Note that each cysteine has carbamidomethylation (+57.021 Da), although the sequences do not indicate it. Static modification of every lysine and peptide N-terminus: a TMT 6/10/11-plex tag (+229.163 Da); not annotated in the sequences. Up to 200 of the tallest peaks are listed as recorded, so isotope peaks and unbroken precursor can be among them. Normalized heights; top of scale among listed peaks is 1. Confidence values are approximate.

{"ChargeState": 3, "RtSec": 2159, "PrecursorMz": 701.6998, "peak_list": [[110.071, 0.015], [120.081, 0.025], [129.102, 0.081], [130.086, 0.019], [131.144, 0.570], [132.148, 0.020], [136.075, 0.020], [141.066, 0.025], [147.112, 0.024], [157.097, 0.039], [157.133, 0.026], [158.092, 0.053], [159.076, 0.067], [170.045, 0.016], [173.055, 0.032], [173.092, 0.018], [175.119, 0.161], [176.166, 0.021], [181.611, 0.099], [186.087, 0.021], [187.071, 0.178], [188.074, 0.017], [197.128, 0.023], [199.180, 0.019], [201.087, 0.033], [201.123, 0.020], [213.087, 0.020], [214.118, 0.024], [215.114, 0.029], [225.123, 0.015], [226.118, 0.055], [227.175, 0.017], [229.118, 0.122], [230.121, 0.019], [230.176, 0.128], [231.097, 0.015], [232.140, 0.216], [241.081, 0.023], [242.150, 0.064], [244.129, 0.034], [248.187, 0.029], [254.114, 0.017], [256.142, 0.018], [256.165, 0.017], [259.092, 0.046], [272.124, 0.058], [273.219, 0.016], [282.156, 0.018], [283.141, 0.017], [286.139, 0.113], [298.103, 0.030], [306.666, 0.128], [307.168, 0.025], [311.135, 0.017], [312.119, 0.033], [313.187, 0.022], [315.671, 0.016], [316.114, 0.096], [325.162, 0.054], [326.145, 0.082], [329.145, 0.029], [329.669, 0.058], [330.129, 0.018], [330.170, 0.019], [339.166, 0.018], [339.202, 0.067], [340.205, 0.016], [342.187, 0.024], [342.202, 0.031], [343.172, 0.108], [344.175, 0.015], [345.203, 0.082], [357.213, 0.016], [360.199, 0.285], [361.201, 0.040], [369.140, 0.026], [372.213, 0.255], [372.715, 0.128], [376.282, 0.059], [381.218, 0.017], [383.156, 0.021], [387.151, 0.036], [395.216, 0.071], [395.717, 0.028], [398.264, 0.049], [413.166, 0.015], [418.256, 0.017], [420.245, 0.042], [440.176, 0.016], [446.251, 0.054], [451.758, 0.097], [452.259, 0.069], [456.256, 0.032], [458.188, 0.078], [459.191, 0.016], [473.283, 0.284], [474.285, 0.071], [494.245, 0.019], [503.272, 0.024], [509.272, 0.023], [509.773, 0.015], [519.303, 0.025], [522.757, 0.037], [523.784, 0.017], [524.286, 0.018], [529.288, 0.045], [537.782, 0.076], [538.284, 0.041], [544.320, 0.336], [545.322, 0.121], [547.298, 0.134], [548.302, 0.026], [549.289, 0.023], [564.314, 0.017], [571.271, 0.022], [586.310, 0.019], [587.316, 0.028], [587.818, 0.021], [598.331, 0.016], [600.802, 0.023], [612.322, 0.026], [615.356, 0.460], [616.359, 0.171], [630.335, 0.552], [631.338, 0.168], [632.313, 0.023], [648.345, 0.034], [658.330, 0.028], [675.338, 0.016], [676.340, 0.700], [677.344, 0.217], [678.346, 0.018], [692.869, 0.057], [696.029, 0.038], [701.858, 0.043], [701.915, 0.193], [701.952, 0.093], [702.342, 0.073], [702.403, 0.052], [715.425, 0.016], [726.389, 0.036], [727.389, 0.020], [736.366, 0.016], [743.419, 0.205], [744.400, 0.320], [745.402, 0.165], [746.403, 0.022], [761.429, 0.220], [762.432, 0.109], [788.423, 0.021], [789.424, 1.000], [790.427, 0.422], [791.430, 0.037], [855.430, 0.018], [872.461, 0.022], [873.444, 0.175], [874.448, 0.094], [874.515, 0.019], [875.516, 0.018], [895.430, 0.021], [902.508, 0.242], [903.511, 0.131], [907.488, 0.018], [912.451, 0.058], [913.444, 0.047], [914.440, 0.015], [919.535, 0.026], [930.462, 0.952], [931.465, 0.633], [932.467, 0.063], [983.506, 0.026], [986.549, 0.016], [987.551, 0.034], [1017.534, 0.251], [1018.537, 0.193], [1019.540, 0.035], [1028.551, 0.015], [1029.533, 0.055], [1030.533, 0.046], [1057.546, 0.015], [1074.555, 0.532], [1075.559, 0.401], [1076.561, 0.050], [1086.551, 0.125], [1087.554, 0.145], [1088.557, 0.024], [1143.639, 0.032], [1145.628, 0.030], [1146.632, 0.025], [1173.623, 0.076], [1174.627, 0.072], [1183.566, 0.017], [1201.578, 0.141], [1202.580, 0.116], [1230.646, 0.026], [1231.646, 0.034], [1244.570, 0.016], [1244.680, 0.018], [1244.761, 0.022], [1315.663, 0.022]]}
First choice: DTTT(fo)IIDGVGEEAAIQGR, 0.85; alternatively something else, 0.15
Modifications: formylation on T4
Theoretical neutral mass: 2102.0694 Da
Intensity explained: 74%
Backbone bonds with an ion: 17 of 17
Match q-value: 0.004
Precursor neutral mass: 2102.078 Da
Residues whose order the peaks leave open: none
Ion assignments: 129.102 internal GV-CO, 131.144 reporter ion, 132.148 reporter ion isotope, 157.097 internal GV, 158.092 y1-NH3+, 159.076 internal GE-CO, 173.055 internal DG, 173.092 internal EA-CO, 175.119 y1+, 186.087 internal QG, 187.071 internal GE, 188.074 internal GE isotope, 199.180 internal II-CO, 201.087 internal EA, 201.123 internal ID-CO, 213.087 internal TT(fo)-H2O, 214.118 internal GVG, 215.114 y2-NH3+, 227.175 internal II, 229.118 internal ID, 230.121 internal ID isotope, 231.097 internal TT(fo), 232.140 y2+, 241.081 internal EE-H2O, 242.150 internal IQ, 256.165 internal AAI, 259.092 internal EE, 272.124 internal DGV, 286.139 internal IDG, 298.103 internal GEE-H2O, 312.119 internal EEA-H2O, 313.187 internal AIQ, 316.114 internal GEE, 329.145 internal DGVG, 330.129 internal EEA, 342.187 y3-H2O+, 342.202 internal IID, 343.172 y3-NH3+, 344.175 y3-NH3+ isotope, 345.203 b1+, 360.199 y3+, 361.201 y3+ isotope, 387.151 internal GEEA, 418.256 a2+, 446.251 b2+, 456.256 y4-NH3+, 473.283 y4+, 474.285 y4+ isotope, 519.303 a3+, 529.288 b3-H2O+, 544.320 y5+, 545.322 y5+ isotope, 547.298 b3+, 548.302 b3+ isotope, 598.331 y6-NH3+, 615.356 y6+, 616.359 y6+ isotope, 648.345 a4+, 658.330 b4-H2O+, 676.340 b4+, 677.344 b4+ isotope, 678.346 b4+ 2nd isotope, 696.029 prec-NH3+++, 726.389 y7-H2O+, 727.389 y7-H2O+ isotope, 744.400 y7+, 745.402 y7+ isotope, 746.403 y7+ 2nd isotope, 761.429 a5+, 762.432 a5+ isotope, 789.424 b5+, 790.427 b5+ isotope, 791.430 b5+ 2nd isotope, 855.430 y8-H2O+, 873.444 y8+, 874.448 y8+ isotope, 874.515 a6+, 875.516 a6+ isotope, 902.508 b6+, 903.511 b6+ isotope, 912.451 y9-H2O+, 930.462 y9+, 931.465 y9+ isotope, 932.467 y9+ 2nd isotope, 1017.534 b7+, 1018.537 b7+ isotope, 1019.540 b7+ 2nd isotope, 1029.533 y10+, 1030.533 y10+ isotope, 1074.555 b8+, 1075.559 b8+ isotope, 1076.561 b8+ 2nd isotope, 1086.551 y11+, 1087.554 y11+ isotope, 1088.557 y11+ 2nd isotope, 1145.628 a9+, 1146.632 a9+ isotope, 1173.623 b9+, 1174.627 b9+ isotope, 1183.566 y12-H2O+, 1201.578 y12+, 1202.580 y12+ isotope, 1230.646 b10+, 1231.646 b10+ isotope

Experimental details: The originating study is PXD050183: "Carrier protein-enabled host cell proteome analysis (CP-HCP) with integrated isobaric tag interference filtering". Sample from Escherichia coli. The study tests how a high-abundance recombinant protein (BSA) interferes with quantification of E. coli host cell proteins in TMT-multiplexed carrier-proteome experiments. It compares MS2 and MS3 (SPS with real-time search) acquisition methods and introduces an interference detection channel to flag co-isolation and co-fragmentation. Recorded for this sample: strain: DH5-alpha; material: cell lysate digest; medium: LB broth. Peptides were generated by digestion with trypsin. The peptide ions were fragmented by HCD; the mass spectrometer was Orbitrap Fusion.